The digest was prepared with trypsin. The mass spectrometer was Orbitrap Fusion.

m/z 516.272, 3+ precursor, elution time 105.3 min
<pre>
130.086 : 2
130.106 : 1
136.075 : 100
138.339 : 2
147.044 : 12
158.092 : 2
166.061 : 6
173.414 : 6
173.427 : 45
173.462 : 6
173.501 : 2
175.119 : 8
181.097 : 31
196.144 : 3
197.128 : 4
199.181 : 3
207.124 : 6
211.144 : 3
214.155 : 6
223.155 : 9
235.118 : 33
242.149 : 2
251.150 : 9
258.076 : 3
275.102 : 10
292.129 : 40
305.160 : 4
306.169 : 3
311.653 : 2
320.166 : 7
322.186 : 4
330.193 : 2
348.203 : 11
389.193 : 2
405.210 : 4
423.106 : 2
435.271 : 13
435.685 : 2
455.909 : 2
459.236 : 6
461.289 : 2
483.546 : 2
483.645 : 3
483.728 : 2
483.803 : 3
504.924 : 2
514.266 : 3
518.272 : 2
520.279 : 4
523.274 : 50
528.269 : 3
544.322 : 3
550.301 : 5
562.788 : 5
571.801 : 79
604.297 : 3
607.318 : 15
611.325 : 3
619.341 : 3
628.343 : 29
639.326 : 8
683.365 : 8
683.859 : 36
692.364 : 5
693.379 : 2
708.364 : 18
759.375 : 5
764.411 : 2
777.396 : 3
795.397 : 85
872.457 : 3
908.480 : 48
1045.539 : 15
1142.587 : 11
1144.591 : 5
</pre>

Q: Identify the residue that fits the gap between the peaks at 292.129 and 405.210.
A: gap=113.081; residue=leucine or isoleucine (L/I); residue mass=113.084

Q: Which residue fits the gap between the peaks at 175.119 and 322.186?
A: Between the peaks lies a gap of 147.067, matching phenylalanine (F), for which the residue mass is 147.068.

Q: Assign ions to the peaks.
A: 175.119 = y1 | 322.186 = y2 | 435.271 = y3 | 550.301 = y4 | 607.318 = y5 | 708.364 = y6 | 795.397 = y7 | 908.480 = y8 | 1045.539 = y9 | 523.274 = y9^2 | 1142.587 = y10 | 571.801 = y10^2 | 628.343 = y11^2 | 692.364 = y12^2 | 292.129 = b2 | 405.210 = b3 | 639.326 = b5 | 320.166 = b5^2 | 158.092 = y1-17 | 305.160 = y2-17 | 777.396 = y7-18 | 389.193 = y7-18^2 | 514.266 = y9-18^2 | 562.788 = y10-18^2 | 619.341 = y11-18^2 | 683.365 = y12-18^2 | 683.859 = y12-17^2 | 275.102 = b2-17 | 311.653 = b5-17^2 | 611.325 = a5 | 207.124 = int PH-28 | 211.144 = int IP | 214.155 = int QI-28 | 223.155 = int HI-28 | 235.118 = int PH | 242.149 = int QI | 251.150 = int HI | 348.203 = int IPH | 461.289 = int IPHI | 136.075 = Imm-Y

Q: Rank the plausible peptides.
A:
- YQIPHISTGDIFR (near certain)

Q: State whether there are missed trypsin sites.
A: It has none.